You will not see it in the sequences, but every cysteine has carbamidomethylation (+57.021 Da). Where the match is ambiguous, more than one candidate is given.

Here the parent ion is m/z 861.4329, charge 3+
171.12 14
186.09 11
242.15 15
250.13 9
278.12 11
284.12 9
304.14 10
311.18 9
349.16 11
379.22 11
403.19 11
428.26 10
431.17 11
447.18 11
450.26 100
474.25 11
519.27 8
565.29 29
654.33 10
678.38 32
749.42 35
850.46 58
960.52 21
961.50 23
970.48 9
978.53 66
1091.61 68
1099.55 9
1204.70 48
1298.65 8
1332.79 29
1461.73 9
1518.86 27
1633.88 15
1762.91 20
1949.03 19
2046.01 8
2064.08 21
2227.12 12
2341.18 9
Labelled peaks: y3+ 379.22, y4+ 450.26, y5+ 565.29, y6+ 678.38, y7+ 749.42, y8+ 850.46, y9+ 978.53, y10+ 1091.61, y11+ 1204.70, y12+ 1332.79, y13+ 1461.73, y14+ 1518.86, y15+ 1633.88, y16+ 1762.91, y18+ 1949.03, y19+ 2064.08, y20+ 2227.12, y21+ 2341.18, b2+ 171.12, b3+ 242.15, b5+ 519.27, y9-H2O+ 960.52, y9-NH3+ 961.50, y19-H2O+ 2046.01
Candidates:
  AVANYDSVEDGEKLIQTALDAFGR 99%
Mods: none; Bond coverage: 19 of 23; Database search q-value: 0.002; From protein: Peroxisomal multifunctional enzyme type 2 (HSD17B4, A0A671UV56)

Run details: The specimen is from Sparus aurata. Conditions of this sample: material: liver (pool of three fish); time: t0 (start, 18 °C); medium: experimental feed formulation; setting: recirculating aquaculture system tanks; extract: urea/thiourea/CHAPS protein extract, filter-aided tryptic digest. The digestion used trypsin. Instrument = Q-Tof Ultima. MS2 resolution: low (0.5 m/z tolerance).